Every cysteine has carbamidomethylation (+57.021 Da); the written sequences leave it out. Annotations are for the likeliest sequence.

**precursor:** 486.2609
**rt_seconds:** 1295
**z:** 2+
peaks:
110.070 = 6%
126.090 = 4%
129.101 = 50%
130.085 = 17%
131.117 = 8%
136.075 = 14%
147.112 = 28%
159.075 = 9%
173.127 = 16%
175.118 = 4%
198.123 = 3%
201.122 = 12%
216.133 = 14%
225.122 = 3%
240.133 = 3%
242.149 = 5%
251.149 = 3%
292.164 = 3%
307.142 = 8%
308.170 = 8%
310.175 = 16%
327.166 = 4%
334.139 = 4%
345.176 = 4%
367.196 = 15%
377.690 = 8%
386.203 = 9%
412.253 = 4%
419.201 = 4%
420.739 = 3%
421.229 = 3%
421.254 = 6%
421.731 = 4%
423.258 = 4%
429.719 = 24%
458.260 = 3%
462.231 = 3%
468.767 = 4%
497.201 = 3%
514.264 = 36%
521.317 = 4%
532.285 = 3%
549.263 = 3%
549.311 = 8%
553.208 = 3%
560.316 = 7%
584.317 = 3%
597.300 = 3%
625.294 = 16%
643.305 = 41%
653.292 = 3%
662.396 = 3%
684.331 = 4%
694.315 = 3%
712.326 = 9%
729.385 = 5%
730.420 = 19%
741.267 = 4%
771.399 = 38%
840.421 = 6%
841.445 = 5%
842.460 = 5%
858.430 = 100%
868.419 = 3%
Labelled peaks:
y1 +K: 147.112
y2 +Y: 310.175
y3 +G: 367.196
y4 +F: 514.264
y5 +E: 643.305
y6 +K: 771.399
y6^2: 386.203
y7 +S: 858.430
y7^2: 429.719
b2 +IS: 201.122
b4 +KE: 458.260
y1-18: 129.101
y1-17: 130.085
y2-18: 292.164
y5-18: 625.294
y6-17^2: 377.690
y7-18: 840.421
a2: 173.127
int(SK-18): 198.123
int(SK): 216.133
int(SKE-18): 327.166
int(EFG): 334.139
int(SKE): 345.176
int(KEFG): 462.231
int(EFGY): 497.201
imm Y: 136.075
Call: ISKEFGYK
P(correct): 0.99
Bonds covered: 7 of 7; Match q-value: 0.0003; Protein: Oxidoreductase domain protein (Fjoh_3447, A5FEA6); Position in protein: 42-49

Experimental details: Organism(s): Flavobacterium johnsoniae UW101. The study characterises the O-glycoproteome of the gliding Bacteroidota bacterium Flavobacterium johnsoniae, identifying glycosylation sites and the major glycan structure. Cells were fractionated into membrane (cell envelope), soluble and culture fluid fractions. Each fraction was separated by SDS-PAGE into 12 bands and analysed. Recorded for this sample: strain: UW101; material: soluble fraction; extract: SDS-PAGE gel bands, trypsin digest. Digestion protease: trypsin. Run on Orbitrap Fusion Lumos.